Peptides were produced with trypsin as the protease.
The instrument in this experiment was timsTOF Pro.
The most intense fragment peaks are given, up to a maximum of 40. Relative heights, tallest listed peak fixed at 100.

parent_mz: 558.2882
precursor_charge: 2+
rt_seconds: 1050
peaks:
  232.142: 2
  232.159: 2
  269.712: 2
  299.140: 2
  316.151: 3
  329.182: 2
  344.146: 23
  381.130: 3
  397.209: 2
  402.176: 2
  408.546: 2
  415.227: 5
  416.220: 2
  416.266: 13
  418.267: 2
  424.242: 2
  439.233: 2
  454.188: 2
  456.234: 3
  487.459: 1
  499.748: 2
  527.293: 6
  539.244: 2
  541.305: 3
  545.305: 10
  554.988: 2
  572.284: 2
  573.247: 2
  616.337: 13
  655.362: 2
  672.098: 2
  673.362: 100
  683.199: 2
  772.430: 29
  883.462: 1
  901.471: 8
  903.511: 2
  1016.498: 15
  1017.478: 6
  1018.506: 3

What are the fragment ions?
232.142 y(2) +GR, 416.266 y(4) +AL, 545.305 y(5) +E, 616.337 y(6) +A, 673.362 y(7) +G, 772.430 y(8) +V, 901.471 y(9) +E, 1016.498 y(10) +D, 344.146 b(3) +VDE, 527.293 y(5)-H2O, 655.362 y(7)-H2O, 883.462 y(9)-H2O, 499.748 y(10)-H2O++, 316.151 a(3)

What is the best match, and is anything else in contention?
VDEVGAEALGR (prob. 99%)

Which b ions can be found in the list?
b3.

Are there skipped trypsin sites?
Missed sites: 0.

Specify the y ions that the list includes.
y2, y4, y5, y6, y7, y8, y9 and y10.

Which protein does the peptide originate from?
Hemoglobin subunit beta-C (HBBC, P68056), residues 16 to 26 (shared; other genes: 5).